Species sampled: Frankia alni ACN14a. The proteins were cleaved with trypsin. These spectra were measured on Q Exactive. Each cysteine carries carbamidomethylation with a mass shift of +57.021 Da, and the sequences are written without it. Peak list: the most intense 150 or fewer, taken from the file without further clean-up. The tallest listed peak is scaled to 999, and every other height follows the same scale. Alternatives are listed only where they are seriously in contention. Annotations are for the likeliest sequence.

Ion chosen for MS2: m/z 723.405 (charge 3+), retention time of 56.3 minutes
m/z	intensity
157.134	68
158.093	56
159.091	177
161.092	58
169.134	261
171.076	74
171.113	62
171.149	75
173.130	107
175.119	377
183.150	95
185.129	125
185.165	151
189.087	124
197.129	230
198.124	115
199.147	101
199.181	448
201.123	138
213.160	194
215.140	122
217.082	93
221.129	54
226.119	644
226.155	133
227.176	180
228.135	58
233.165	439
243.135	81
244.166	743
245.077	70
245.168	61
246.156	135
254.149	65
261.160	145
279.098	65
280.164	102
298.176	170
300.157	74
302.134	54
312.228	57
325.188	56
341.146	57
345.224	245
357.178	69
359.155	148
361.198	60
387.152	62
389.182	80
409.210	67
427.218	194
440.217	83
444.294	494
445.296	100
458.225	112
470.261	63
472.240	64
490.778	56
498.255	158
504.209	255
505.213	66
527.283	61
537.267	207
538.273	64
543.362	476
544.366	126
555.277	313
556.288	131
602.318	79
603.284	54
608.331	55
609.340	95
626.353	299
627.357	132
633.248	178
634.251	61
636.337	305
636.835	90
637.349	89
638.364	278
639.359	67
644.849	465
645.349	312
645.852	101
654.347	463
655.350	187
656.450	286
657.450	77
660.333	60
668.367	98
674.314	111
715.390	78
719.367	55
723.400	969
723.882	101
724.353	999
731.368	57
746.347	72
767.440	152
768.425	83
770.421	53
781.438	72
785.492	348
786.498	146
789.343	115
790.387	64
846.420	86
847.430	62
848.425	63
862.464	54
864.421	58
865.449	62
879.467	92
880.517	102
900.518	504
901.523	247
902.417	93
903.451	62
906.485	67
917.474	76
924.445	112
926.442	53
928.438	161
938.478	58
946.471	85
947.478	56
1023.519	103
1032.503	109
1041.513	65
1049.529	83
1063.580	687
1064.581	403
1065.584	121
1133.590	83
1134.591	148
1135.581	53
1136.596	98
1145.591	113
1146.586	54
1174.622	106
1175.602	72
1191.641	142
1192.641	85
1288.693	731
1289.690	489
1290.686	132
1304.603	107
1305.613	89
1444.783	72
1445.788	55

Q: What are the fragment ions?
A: 158.093 [y1-NH3+], 175.119 [y1+], 199.181 [a2+], 227.176 [b2+], 228.135 [internal-AGV], 246.156 [y2+], 254.149 [internal-GVP], 280.164 [internal-PVT-H2O], 298.176 [internal-PVT], 302.134 [internal-TEA], 312.228 [internal-LVV], 325.188 [internal-VPQ], 345.224 [y3+], 357.178 [internal-EAGV], 359.155 [internal-TEAG], 389.182 [internal-PQY], 427.218 [internal-PVTE], 444.294 [y4+], 445.296 [y4+ iso1], 498.255 [internal-PVTEA], 504.209 [internal-PQYD], 505.213 [internal-PQYD iso1], 543.362 [y5+], 544.366 [y5+ iso1], 555.277 [internal-PVTEAG], 636.337 [y11-NH3++], 636.835 [y11-NH3++ iso1], 644.849 [y11++], 645.349 [y11++ iso1], 645.852 [y11++ iso2], 656.450 [y6+], 657.450 [y6+ iso1], 723.400 [precursor+++], 785.492 [y7+], 786.498 [y7+ iso1], 880.517 [b9+], 900.518 [y8+], 901.523 [y8+ iso1], 1063.580 [y9+], 1064.581 [y9+ iso1], 1065.584 [y9+ iso2], 1174.622 [y10-NH3+], 1191.641 [y10+], 1192.641 [y10+ iso1], 1288.693 [y11+], 1289.690 [y11+ iso1], 1290.686 [y11+ iso2], 1444.783 [y13+], 1445.788 [y13+ iso1]

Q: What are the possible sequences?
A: IIPVTEAGVPQYDELVVVAR
Estimated confidence: firm
Next best: none in contention

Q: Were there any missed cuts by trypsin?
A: Zero missed sites.

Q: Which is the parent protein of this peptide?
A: ABC transporter, substrate-binding protein (FRAAL1556, Q0RQG3), residues 201 to 220.

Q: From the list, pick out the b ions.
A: b2 and b9.